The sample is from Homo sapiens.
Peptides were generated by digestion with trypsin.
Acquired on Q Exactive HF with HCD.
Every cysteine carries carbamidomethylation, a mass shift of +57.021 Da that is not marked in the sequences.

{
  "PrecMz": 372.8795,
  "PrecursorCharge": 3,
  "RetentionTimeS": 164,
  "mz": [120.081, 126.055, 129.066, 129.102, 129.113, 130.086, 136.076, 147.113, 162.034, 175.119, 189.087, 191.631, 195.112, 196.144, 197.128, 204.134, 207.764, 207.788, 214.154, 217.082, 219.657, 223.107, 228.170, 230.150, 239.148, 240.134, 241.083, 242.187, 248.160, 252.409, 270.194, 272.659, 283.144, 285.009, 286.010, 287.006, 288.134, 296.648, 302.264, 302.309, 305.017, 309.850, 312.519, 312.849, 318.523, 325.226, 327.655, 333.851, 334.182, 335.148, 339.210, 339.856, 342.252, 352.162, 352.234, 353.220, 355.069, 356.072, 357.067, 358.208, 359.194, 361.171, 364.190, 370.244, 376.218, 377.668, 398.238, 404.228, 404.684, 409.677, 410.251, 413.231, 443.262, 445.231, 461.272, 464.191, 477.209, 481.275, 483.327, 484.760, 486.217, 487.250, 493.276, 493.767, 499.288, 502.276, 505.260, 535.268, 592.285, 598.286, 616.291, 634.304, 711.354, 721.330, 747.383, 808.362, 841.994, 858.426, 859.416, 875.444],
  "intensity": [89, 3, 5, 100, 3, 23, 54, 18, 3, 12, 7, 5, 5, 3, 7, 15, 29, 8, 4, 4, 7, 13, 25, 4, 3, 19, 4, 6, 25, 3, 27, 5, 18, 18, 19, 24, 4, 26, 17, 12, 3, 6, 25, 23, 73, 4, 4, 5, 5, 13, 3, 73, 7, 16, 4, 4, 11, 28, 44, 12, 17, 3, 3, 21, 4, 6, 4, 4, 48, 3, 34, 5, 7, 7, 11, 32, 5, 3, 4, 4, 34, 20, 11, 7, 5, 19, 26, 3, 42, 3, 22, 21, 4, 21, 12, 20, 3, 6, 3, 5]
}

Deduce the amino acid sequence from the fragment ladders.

The precursor m/z of 372.8795 at charge 3+ translates to a neutral mass of 1115.617 Da.

y ions: C-terminus first, starting mass water plus a proton (19.018):
y1 147.113: +128.095 = K
y2 248.160: +101.047 = T
y3 376.218: +128.058 = Q
y4 505.260: +129.042 = E
y5 634.304: +129.044 = E
y6 747.383: +113.079 = L/I
y7 875.444: +128.061 = Q
From the final y ion to the whole peptide (MH+): 241.18 = a gap (could be K + L/I, in either order)

Stepping through the b ions from the N-terminus, beginning from a proton (1.007):
b2 242.187: +241.180 = a gap (could be K + L/I, in either order)
b3 370.244: +128.057 = Q
b4 483.327: +113.083 = L/I

Together the steps give <241.180>QLEEQTK, with each open stretch written as its mass. L is written for L/I.

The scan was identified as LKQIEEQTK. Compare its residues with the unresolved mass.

241.180 Da is LK, whose residues add up to 241.179.
Calculated mass 1115.619 Da; observed 1115.617 Da.

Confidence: 0.99
Annotation: y1-18 129.102 | y1-17 130.086 | y1 147.113 | y2-18 230.150 | b2 242.187 | y2 248.160 | a3 342.252 | b3-18 352.234 | b3-17 353.220 | y3-18 358.208 | y3-17 359.194 | b3 370.244 | y3 376.218 | b4 483.327 | y4-18 487.250 | y8^2+ 502.276 | y4 505.260 | y5-18 616.291 | y5 634.304 | y6 747.383 | y7-17 858.426 | y7 875.444